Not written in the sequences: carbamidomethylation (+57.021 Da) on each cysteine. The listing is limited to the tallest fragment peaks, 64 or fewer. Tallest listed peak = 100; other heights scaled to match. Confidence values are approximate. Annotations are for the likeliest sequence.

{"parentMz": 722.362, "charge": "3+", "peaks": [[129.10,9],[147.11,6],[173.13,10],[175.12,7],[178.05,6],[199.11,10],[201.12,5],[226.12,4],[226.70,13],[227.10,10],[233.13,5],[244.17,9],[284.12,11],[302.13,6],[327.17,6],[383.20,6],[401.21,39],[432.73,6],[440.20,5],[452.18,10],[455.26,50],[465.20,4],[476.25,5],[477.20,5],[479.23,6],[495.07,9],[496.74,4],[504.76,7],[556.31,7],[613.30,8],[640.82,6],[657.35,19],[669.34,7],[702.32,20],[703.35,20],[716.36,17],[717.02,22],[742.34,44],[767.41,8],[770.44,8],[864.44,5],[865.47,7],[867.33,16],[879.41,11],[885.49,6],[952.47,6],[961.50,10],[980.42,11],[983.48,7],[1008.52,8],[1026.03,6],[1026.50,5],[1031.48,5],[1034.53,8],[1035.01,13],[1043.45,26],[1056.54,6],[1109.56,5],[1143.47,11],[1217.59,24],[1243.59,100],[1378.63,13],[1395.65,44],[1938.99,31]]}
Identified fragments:
129.10 y1-H2O
147.11 y1
199.11 a2
227.10 b2
383.20 b7++
432.73 b8++
455.26 y4
476.25 b9++
504.76 b10++
556.31 y5
640.82 b13++
657.35 y6
716.36 p-H2O+++
770.44 y7
864.44 b8
961.50 y19-NH3++
1008.52 b10
1034.53 y20++
1056.54 y10
1109.56 b11
1378.63 b14-NH3
1395.65 b14
1938.99 y19
Interpretation: PEEGRPVVSGTGNDITTPPNK (0.99)
Chemical formula: C91H149N27O34
Calculated monoisotopic mass: 2164.0760 Da
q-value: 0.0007
From protein: Microtubule-associated protein 4 (MAP4, P27816)
Measured neutral mass: 2164.064 Da

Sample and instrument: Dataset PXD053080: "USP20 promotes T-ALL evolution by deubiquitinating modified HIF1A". Sample source (organism): Homo sapiens. Conditions of this sample: material: cell lysate immunoprecipitate; genotype: USP20-Flag overexpression; treatment: control IgG pull-down. The peptides result from digestion with trypsin. Measurements were performed with Orbitrap Exploris 480 as the instrument. Multiply charged fragments may be listed at their singly charged m/z, since the data were charge-deconvoluted.